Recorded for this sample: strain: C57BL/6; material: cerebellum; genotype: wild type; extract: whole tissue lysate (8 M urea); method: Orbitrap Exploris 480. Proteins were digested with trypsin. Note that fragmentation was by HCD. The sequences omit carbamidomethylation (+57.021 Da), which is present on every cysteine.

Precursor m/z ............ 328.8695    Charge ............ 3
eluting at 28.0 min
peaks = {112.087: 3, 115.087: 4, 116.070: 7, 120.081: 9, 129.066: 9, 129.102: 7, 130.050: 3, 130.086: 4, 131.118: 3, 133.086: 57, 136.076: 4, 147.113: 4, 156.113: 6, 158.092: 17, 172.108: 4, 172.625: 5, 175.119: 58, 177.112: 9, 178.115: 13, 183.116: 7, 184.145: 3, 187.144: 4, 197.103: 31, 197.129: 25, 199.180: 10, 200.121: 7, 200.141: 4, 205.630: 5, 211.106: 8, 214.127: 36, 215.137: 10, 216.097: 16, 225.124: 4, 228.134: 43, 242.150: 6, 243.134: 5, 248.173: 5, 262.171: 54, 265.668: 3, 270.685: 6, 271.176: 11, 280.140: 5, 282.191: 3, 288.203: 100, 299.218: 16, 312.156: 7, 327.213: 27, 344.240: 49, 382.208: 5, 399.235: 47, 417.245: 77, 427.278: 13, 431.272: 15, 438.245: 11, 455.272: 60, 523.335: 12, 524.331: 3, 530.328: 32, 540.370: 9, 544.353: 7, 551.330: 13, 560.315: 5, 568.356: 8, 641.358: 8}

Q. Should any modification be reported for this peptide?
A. The answer is no.

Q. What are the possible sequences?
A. GRLQLEIR
Reliability: 99%

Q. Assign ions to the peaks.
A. imm(R-NH3) at 112.087; y1-NH3 at 158.092; y1 at 175.119; b2-NH3 at 197.103; y3-H2O++ at 200.121; b2 at 214.127; int LE-CO at 215.137; int LE-H2O at 225.124; int LQ at 242.150; int LE at 243.134; y4++ at 265.668; y2-NH3 at 271.176; y2 at 288.203; a3 at 299.218; b3 at 327.213; y3-H2O at 399.235; y3 at 417.245; a4 at 427.278; b4-NH3 at 438.245; b4 at 455.272; y4 at 530.328; b5-NH3 at 551.330; b5 at 568.356; y5-NH3 at 641.358

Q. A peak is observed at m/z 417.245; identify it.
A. Identity of m/z 417.245: y3 - the last 3 residues (EIR), charge 1+.

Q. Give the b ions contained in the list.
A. b2, b3, b4 and b5.